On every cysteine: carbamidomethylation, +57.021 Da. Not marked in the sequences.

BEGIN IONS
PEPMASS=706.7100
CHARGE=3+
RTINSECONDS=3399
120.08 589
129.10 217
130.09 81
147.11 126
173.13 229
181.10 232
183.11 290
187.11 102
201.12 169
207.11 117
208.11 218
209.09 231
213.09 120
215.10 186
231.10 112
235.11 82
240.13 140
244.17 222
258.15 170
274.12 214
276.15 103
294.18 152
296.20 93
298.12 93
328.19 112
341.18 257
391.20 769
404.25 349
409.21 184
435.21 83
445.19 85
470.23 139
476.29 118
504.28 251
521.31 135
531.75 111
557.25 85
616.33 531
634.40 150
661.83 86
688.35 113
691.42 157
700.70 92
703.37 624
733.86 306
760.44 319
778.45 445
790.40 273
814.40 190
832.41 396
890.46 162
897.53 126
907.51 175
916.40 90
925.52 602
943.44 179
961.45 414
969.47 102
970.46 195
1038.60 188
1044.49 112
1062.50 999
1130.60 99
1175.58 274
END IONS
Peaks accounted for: 147.11 [y1 +K] | 276.15 [y2 +E] | 404.25 [y3 +K] | 616.33 [y5 +PD] | 703.37 [y6 +S] | 832.41 [y7 +E] | 961.45 [y8 +E] | 1062.50 [y9 +T] | 531.75 [y9^2+] | 1175.58 [y10 +L] | 661.83 [y11^2+ +F] | 733.86 [y13^2+ +GS] | 790.40 [y14^2+ +L] | 890.46 [y16^2+ +SL] | 129.10 [y1-H2O] | 130.09 [y1-NH3] | 258.15 [y2-H2O] | 814.40 [y7-H2O] | 943.44 [y8-H2O] | 1044.49 [y9-H2O] | 208.11 [b2-H2O] | 209.09 [b2-NH3] | 409.21 [b4-NH3] | 521.31 [b5-H2O] | 634.40 [b6-H2O] | 691.42 [b7-H2O] | 778.45 [b8-H2O] | 925.52 [b9-H2O] | 1038.60 [b10-H2O] | 700.70 [prec-H2O^3+] | 173.13 [int(IS-CO)] | 183.11 [int(IS-H2O)] | 201.12 [int(IS)] | 207.11 [int(SF-CO)] | 213.09 [int(PD)] | 231.10 [int(TE)] | 235.11 [int(SF)] | 341.18 [int(PDK)] | 470.23 [int(PDKE)] | 120.08 [immonium F]
Peptide: QPISLLGSFLTEESPDKEK
Match probability: 90%
Formula: C94H152N22O33
Precursor error: +8.9 ppm
Intensity explained: 71%
Species: Homo sapiens
Residues whose order the peaks leave open: Q1-I3, S4-L5, G7-S8, P15-D16

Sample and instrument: Derived from Homo sapiens. Fragmented by HCD.